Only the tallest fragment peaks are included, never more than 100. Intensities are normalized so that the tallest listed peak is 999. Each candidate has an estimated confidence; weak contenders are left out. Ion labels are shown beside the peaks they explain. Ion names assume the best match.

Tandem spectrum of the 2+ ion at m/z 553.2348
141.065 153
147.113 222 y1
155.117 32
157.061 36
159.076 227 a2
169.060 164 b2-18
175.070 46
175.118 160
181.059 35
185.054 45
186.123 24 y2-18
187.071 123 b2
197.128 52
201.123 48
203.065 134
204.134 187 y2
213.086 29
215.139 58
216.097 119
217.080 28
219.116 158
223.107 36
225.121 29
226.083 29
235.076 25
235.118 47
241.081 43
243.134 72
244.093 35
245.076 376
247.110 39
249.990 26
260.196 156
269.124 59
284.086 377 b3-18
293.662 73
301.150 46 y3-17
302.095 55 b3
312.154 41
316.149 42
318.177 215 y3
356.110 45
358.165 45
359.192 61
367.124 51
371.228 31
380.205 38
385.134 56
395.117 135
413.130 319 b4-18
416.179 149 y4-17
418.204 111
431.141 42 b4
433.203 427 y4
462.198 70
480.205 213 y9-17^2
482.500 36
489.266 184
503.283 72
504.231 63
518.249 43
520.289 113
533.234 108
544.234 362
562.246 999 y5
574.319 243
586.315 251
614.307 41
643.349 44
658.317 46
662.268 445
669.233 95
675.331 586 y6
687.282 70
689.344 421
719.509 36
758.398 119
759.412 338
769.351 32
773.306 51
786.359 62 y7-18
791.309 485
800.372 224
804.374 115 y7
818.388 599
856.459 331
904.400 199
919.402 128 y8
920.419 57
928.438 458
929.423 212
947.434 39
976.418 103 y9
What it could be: {"EGDELEDNGK": "99%"}
Mods: none
Theoretical neutral mass: 1104.4571 Da
Error: -1.9 ppm
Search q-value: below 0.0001
Protein: AP-3 complex subunit beta-1 (AP3B1, O00203)
Organism: Homo sapiens
Observed mass: 1104.455 Da

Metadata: The biological source of the sample is Homo sapiens. Sample conditions: strain: HCT116; material: cells; treatment: doxorubicin and biotin; dose: doxorubicin 1 µM; biotin 50 µM; time: 24 h; medium: McCoy's 5A with dialyzed FBS; extract: streptavidin enrichment of biotinylated proteins. The sample was digested using trypsin. Mass spectrometer used: Q Exactive. Fragments with a clear isotope pattern were recalculated as singly charged ions.